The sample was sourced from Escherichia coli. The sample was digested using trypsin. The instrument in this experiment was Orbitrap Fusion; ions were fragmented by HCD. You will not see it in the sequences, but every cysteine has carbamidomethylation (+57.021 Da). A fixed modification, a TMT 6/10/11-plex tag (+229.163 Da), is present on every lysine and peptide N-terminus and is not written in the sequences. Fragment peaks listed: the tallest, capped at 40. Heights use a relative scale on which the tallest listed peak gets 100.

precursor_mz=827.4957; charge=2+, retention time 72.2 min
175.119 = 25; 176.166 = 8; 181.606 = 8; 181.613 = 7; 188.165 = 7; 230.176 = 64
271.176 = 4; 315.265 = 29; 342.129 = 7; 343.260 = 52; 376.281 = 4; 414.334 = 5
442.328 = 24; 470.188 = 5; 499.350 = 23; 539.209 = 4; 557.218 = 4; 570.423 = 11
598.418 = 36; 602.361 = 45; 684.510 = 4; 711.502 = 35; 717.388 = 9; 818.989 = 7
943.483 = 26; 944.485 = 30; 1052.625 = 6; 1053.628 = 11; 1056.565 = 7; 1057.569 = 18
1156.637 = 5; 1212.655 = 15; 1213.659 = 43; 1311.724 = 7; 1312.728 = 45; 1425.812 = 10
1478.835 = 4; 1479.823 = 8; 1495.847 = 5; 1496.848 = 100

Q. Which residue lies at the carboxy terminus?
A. Arginine, i.e. R.

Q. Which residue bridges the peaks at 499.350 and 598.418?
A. The gap equals 99.068 and corresponds to valine (V), which has a residue mass of 99.068.

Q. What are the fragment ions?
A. [(175.119, "y1"), (602.361, "y5"), (717.388, "y6"), (943.483, "y8"), (1056.565, "y9"), (1212.655, "y11"), (1311.724, "y12"), (442.328, "b2"), (499.350, "b3"), (598.418, "b4"), (711.502, "b5"), (1052.625, "b8"), (271.176, "y2-NH3"), (414.334, "a2"), (342.129, "internal-PED"), (470.188, "internal-PEDQ"), (557.218, "internal-PEDQS"), (944.485, "y8 M+1")]

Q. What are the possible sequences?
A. LVGVIPEDQSVLR
Conf.: 99%

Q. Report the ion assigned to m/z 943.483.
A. That peak, m/z 943.483, is y8: the last 8 residues (PEDQSVLR), charge 1+.